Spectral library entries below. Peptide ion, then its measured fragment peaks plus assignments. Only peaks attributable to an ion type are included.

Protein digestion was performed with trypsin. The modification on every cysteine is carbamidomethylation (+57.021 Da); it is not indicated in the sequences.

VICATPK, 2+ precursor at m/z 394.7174
86.096 6 imm L/I
185.161 32 a2
213.155 13 b2
244.162 18 y2
274.119 1 internal IC
327.199 1 y3-H2O
333.119 5 internal CAT
345.211 5 y3
373.188 2 b3
398.234 4 y4-H2O
416.246 5 y4
446.204 1 internal ICAT
558.269 8 y5-H2O
576.277 100 y5
689.366 26 y6
788.429 20 precursor
Assignment confidence: firm

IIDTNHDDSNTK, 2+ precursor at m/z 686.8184
86.097 72 imm L/I
129.103 18 y1-H2O
199.178 100 a2
227.177 45 b2
248.161 32 y2
342.197 23 b3
449.234 72 y4
564.258 69 y5
661.279 18 y6-H2O
816.337 59 y7
913.367 27 y8-NH3
924.391 15 b8
930.395 60 y8
1013.424 27 y9-H2O
1031.440 50 y9
1125.488 23 b10
1146.470 100 y10
1208.516 23 b11-H2O
1259.555 63 y11
Assignment confidence: firm

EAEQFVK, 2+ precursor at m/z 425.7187
72.081 28 imm V
84.044 44 imm E-H2O
84.081 38 imm K-NH3
101.071 17 imm Q
102.055 63 a1
120.081 32 imm F
129.102 35 y1-H2O
130.086 57 y1-NH3
147.113 100 y1
173.092 22 a2
183.076 42 b2-H2O
201.087 7 b2
219.149 12 internal FV-CO
228.171 2 y2-H2O
240.098 26 internal EQ-H2O
246.181 33 y2
247.144 3 internal FV
258.106 12 internal EQ
276.134 3 internal QF
311.135 3 internal AEQ-H2O
312.118 19 b3-H2O
329.145 13 internal AEQ
387.167 14 internal EQF-H2O
393.249 29 y3
405.177 4 internal EQF
440.177 9 b4-H2O
503.298 6 y4-H2O
504.283 20 y4-NH3
521.308 16 y4
587.242 2 b5-H2O
632.343 12 y5-H2O
650.351 10 y5
721.385 2 y6
Assignment confidence: firm

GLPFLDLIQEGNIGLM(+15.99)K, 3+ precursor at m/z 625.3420
129.103 26 y1-H2O
130.087 7 y1-NH3
143.118 34 a2
147.113 10 y1
230.149 6 y2-CH4SO
294.148 25 y2
358.213 19 internal LPF
376.187 8 internal FLD
400.254 24 y4-CH4SO
429.173 5 internal QEGN
464.255 70 y4
473.240 90 internal PFLD
577.338 19 y5
586.324 100 internal PFLDL
684.407 24 y7-CH4SO
691.375 9 y6
699.410 22 internal PFLDLI
748.400 53 y7
813.451 28 y8-CH4SO
860.425 9 y8-NH3
877.449 43 y8
988.489 28 y9-NH3
1005.505 19 y9
1006.511 19 y9 M+1
Assignment confidence: firm